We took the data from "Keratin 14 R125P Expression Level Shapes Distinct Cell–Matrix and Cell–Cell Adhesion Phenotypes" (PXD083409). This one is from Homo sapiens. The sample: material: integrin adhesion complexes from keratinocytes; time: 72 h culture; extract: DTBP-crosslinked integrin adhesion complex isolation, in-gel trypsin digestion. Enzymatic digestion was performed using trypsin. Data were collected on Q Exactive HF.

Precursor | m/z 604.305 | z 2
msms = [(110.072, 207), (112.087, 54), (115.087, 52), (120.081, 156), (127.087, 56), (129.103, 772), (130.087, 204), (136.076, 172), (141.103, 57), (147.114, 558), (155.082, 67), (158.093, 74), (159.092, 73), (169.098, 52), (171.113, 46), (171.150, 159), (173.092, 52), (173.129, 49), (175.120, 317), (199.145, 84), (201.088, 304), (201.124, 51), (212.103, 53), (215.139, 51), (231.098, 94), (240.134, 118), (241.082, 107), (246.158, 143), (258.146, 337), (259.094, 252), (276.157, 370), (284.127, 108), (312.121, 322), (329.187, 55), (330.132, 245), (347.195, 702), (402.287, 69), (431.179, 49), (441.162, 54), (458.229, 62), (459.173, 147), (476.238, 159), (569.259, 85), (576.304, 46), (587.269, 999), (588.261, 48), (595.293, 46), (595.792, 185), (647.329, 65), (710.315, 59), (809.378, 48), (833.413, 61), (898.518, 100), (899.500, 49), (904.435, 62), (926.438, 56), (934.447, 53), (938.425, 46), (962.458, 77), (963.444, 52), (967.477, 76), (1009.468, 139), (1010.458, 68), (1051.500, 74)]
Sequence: RFSAGQWEAR
Assignment confidence: good
Mods: none | Intensity explained: 14% | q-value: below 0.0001 | From protein: Ribosomal biogenesis protein LAS1L (LAS1L, Q9Y4W2) | Position in protein: 439-448 | Taxon: Homo sapiens
Fragment assignments:
R-NH3 immonium 112.09
F immonium 120.08
y1-NH3 158.09
W immonium 159.09
y1 175.12
y2 246.16
precursor-H2O++ 595.29
precursor-NH3++ 595.79
b6 647.33
b7 833.41
y8 904.44
b8 962.46
y9 1051.50